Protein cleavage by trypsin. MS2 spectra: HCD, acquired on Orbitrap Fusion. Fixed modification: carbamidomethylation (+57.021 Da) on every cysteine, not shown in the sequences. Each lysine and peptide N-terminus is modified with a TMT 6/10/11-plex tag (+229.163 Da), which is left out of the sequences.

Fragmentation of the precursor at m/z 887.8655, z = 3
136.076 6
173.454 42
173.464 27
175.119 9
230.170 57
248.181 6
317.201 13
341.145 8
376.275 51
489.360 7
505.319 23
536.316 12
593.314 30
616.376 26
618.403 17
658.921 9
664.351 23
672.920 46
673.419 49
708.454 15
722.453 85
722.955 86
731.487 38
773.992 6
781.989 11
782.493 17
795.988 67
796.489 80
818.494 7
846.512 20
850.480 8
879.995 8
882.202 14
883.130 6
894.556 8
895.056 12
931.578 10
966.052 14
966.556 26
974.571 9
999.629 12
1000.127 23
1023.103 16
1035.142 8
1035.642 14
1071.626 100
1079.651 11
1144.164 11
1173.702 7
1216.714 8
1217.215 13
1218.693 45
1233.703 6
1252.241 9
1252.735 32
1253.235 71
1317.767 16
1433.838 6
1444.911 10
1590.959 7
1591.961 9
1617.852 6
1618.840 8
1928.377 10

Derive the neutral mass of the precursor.
By the relation M = (m/z − 1.00728) × 3, M is 2660.575 Da.

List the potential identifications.
SFEAPIKLVFPQDLLEK
Estimated probability: 0.99
Lower-ranked matches: -

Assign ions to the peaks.
y7 = 1071.626, b9++ 13C = 722.955, b9++ = 722.453, b10++ 13C = 796.489, b10++ = 795.988, intact tag = 230.170, y1 = 376.275, b8++ 13C = 673.419, b8++ = 672.920, y8 = 1218.693, y4 = 731.487, b3 = 593.314, b7++ = 616.376, b13++ 13C = 966.556, b4 = 664.351, y13++ 13C = 1000.127, y2 = 505.319, y5 = 846.512, y3 = 618.403, y9 = 1317.767, y14++ 13C = 1035.642, b13++ = 966.052, b1 = 317.201, y11++ 13C = 895.056, y13++ = 999.629, y7++ = 536.316, y6 = 974.571, b10 13C = 1591.961, y11++ = 894.556, y14++ = 1035.142, int. PQD = 341.145, b10 = 1590.959

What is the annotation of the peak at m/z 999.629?
The peak at m/z 999.629 is the ion y13++, which here means the last 13 residues (PIKLVFPQDLLEK), charge 2+.

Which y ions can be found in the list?
y1, y2, y3, y4, y5, y6, y7, y8, y9, y11, y13 and y14.

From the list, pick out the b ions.
b1, b3, b4, b7, b8, b9, b10 and b13.